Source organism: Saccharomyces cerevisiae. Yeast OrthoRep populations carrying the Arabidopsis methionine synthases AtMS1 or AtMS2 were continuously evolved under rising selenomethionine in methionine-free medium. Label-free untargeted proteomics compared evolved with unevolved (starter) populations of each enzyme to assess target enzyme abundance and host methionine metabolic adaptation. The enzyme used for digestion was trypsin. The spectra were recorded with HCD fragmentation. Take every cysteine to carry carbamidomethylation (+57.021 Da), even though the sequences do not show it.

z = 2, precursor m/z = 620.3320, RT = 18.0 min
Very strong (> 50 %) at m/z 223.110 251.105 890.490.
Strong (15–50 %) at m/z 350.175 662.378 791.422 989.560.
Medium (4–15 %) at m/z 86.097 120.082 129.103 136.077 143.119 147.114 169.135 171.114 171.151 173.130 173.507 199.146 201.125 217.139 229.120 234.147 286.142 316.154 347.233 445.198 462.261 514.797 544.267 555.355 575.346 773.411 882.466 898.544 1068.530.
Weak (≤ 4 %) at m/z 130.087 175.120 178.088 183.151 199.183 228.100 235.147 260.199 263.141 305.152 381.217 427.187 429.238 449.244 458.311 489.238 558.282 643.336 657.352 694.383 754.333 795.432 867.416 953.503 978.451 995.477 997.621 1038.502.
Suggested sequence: SYVVESLDISK
Chance of being right: 0.99
Other contenders: -
Molecular formula: C55H90N12O20
Theoretical neutral mass: 1238.6394 Da
Matched intensity: 78%
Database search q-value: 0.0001
Observed mass: 1238.649 Da
Order not fixed by the main ion series: S1-Y2
Peak assignments: 223.110 [a2]; 251.105 [b2]; 890.490 [y8]; 791.422 [y7]; 989.560 [y9]; 350.175 [b3]; 662.378 [y6]; 129.103 [y1-H2O]; 86.097 [imm(L/I)]; 171.151 [internal VV-CO]; 136.077 [imm(Y)]; 462.261 [y4]; 147.114 [y1]; 234.147 [y2]; 347.233 [y3]; 173.130 [internal SL-CO]; 201.125 [internal SL]; 199.146 [internal VV]; 773.411 [y7-H2O]; 316.154 [internal VES]; 229.120 [internal VE]; 445.198 [internal ESLD]; 575.346 [y5]; 130.087 [y1-NH3]; 263.141 [internal YV]; 235.147 [internal YV-CO]; 429.238 [internal VESL]; 449.244 [b4]